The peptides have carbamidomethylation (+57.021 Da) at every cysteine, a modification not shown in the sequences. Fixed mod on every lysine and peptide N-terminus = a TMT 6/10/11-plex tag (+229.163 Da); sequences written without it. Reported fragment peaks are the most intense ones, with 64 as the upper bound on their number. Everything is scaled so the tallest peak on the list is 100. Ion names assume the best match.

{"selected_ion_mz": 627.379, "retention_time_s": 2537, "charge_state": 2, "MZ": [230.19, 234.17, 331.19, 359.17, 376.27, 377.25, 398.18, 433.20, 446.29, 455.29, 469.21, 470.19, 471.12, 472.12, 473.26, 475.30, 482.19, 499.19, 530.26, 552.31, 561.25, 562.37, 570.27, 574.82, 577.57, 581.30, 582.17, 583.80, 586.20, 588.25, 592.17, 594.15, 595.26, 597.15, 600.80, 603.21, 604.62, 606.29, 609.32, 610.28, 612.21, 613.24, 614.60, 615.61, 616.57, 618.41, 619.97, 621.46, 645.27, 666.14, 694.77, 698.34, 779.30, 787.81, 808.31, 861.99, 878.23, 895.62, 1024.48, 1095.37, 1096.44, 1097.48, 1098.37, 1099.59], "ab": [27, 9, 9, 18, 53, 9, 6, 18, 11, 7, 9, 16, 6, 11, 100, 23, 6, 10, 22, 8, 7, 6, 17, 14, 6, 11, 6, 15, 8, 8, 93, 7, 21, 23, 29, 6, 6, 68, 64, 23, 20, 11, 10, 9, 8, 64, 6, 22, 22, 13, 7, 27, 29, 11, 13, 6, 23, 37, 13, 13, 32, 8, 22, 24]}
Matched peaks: 618.41 = prec-18^2+, 609.32 = b3, 376.27 = y1, 895.62 = y6, 779.30 = b5, 475.30 = y2, 610.28 = b3 iso1, 645.27 = y4, 359.17 = b1, 666.14 = b4, 808.31 = y5, 581.30 = a3, 446.29 = b2, 377.25 = y1 iso1, 331.19 = a1, 588.25 = y3
Best hit: ESYGIVK
Probability: 99%
Molecular formula: C52[13C]8H98N10[15N]2O16; Monoisotopic mass: 1252.7433 Da; Share of listed intensity explained: 32%; Protein: Protein FAM135B (Fam135b, Q9DAI6); Neutral mass: 1252.743 Da

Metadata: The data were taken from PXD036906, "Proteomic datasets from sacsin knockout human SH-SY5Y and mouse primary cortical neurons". This sample is of Mus musculus origin. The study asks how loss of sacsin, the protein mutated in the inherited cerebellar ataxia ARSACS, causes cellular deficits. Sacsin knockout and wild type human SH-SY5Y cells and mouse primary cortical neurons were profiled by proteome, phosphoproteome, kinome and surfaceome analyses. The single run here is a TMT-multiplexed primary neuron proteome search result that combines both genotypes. Digestion of the proteins employed trypsin. The experiment used CID for fragmentation. Fragment m/z values are accurate only to about 0.5.